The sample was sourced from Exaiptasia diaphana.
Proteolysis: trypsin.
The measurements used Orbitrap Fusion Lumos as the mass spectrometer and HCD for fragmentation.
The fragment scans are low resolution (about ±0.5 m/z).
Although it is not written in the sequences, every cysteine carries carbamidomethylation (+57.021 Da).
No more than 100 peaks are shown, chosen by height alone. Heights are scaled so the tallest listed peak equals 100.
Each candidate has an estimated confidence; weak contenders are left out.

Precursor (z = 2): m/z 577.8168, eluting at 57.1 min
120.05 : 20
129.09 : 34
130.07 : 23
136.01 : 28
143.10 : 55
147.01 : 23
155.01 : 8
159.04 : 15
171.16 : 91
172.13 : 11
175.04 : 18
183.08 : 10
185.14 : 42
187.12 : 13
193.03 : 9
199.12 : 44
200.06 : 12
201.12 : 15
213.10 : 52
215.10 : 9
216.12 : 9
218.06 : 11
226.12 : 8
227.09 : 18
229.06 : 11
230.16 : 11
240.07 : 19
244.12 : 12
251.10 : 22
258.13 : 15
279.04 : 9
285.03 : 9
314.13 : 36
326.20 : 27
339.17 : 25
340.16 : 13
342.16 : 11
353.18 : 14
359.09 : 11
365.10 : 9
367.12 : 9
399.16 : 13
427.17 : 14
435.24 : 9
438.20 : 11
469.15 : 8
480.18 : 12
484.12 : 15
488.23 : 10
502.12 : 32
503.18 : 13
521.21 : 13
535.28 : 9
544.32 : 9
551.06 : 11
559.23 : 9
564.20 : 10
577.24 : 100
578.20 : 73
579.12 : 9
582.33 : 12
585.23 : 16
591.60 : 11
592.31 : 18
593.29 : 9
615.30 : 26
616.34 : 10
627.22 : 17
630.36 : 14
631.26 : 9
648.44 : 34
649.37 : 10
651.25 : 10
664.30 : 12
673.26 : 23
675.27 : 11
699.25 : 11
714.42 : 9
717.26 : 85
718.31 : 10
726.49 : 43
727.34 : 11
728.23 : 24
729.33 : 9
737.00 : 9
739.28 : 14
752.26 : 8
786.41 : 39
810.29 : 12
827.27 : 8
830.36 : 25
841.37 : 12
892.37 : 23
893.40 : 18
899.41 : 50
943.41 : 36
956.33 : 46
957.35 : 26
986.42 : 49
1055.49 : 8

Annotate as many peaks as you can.
y1-H2O: 129.09
y1: 147.01
a2: 171.16
b2: 199.12
y2: 218.06
b3: 314.13
y3: 365.10
a4: 399.16
b4: 427.17
y4-H2O: 484.12
y4: 502.12
y4 iso1: 503.18
y5: 615.30
y5 iso1: 616.34
y6: 728.23
y6 iso1: 729.33
y7: 841.37
y8: 956.33
y8 iso1: 957.35
y9: 1055.49

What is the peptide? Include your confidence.
1) VVDLLLHM(ox)AQ [99%]

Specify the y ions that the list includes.
y1, y2, y3, y4, y5, y6, y7, y8 and y9.

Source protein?
Glyceraldehyde-3-phosphate dehydrogenase (A0A913WWP2), residues 324 to 333.